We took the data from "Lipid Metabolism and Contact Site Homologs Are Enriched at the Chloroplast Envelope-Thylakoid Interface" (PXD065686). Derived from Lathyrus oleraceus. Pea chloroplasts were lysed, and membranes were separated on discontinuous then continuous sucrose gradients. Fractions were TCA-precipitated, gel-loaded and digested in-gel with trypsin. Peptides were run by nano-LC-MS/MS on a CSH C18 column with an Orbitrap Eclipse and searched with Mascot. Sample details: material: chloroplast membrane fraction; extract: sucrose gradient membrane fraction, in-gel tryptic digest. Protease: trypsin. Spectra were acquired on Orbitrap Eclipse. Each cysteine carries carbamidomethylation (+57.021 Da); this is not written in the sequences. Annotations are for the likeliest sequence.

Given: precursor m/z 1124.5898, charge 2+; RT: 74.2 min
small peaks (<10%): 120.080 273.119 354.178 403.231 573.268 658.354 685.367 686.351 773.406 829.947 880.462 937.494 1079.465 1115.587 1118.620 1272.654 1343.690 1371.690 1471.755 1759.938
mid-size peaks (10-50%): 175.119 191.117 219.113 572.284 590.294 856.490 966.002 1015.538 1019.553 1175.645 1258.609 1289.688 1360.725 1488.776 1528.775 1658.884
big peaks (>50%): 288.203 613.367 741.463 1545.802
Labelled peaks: 175.119 is y1 +R, 288.203 is y2 +L, 403.231 is y3 +D, 613.367 is y5 +PL, 741.463 is y6 +K, 856.490 is y7 +D, 1019.553 is y8 +Y, 1118.620 is y9 +V, 1175.645 is y10 +G, 1289.688 is y11 +N, 1360.725 is y12 +A, 1488.776 is y13 +Q, 1545.802 is y14 +G, 773.406 is y14 2+, 1658.884 is y15 +I, 829.947 is y15 2+, 1759.938 is y16 +T, 937.494 is y17 2+ +N, 966.002 is y18 2+ +G, 1015.538 is y19 2+ +V, 219.113 is b2 +AF, 590.294 is b6, 1272.654 is y11-NH3, 1343.690 is y12-NH3, 1471.755 is y13-NH3, 1528.775 is y14-NH3, 572.284 is b6-H2O, 573.268 is b6-NH3, 685.367 is b7-H2O, 686.351 is b7-NH3, 191.117 is a2, 1115.587 is prec-H2O 2+, 273.119 is int GNT, 120.080 is imm F
Assignment: AFVGNTIGQANGVYDKPLDLR (confidence 99%)
PTMs: none; Molecular formula: C100H158N28O31; Monoisotopic mass: 2247.1648 Da; Error: +0.1 ppm; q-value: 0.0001; Measured neutral mass: 2247.165 Da; Residues whose order the peaks leave open: A1-F2, P17-L18